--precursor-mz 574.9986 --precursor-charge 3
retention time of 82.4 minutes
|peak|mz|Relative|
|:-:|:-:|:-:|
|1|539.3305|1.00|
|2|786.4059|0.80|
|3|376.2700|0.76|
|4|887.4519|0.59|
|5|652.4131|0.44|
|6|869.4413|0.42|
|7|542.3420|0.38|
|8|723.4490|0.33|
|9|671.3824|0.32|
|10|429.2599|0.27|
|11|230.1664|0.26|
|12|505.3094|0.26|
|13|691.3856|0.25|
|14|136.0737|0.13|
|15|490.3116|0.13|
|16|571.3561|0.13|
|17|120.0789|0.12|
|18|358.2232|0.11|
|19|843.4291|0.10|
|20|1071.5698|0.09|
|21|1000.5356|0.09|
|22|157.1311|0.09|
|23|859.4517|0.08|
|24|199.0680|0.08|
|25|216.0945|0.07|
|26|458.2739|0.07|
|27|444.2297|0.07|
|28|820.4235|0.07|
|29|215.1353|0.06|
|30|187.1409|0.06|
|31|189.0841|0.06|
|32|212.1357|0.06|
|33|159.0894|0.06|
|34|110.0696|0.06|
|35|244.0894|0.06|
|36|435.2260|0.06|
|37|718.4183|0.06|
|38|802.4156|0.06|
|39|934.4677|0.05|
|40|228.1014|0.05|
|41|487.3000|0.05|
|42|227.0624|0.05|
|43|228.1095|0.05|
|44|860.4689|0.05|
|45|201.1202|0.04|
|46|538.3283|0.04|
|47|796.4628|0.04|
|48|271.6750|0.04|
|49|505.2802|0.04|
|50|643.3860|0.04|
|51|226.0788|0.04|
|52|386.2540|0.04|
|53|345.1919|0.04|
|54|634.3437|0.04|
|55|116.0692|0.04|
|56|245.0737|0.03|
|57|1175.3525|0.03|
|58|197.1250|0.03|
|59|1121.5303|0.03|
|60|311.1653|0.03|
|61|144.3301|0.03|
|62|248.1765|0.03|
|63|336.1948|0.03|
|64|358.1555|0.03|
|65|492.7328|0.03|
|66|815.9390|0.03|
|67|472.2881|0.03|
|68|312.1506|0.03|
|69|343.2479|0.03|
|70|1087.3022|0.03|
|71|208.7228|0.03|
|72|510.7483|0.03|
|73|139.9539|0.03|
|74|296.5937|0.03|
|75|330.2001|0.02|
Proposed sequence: (tmt)-QALQ(deam)DTLALYK(tmt) 99%
Modifications: a TMT 6/10/11-plex tag on the N-terminus, deamidation on Q4 and a TMT 6/10/11-plex tag on K11
Chemical formula: C73[13C]8H133N15[15N]2O23
Calculated mass: 1721.9969 Da
Intensity explained: 67%
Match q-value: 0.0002
Measured neutral mass: 1721.974 Da
Order not fixed by the main ion series: none
Fragment ions: 136.0737 -> imm Y; 187.1409 -> internal TL-CO; 197.1250 -> internal TL-H2O; 215.1353 -> internal TL; 230.1664 -> tag ion; 245.0737 -> internal Q(deam)D; 358.1555 -> internal LQ(deam)D; 358.2232 -> b1; 376.2700 -> y1; 429.2599 -> b2; 539.3305 -> y2; 542.3420 -> b3; 643.3860 -> a4; 652.4131 -> y3; 671.3824 -> b4; 723.4490 -> y4; 786.4059 -> b5; 869.4413 -> b6-H2O; 887.4519 -> b6; 1000.5356 -> b7; 1071.5698 -> b8

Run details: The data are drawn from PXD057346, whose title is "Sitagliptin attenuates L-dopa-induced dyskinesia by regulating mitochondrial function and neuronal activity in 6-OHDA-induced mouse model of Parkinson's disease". The sample originates from Mus musculus. Digestion protease: trypsin. The spectra come from Orbitrap Exploris 240, and fragmentation was by HCD.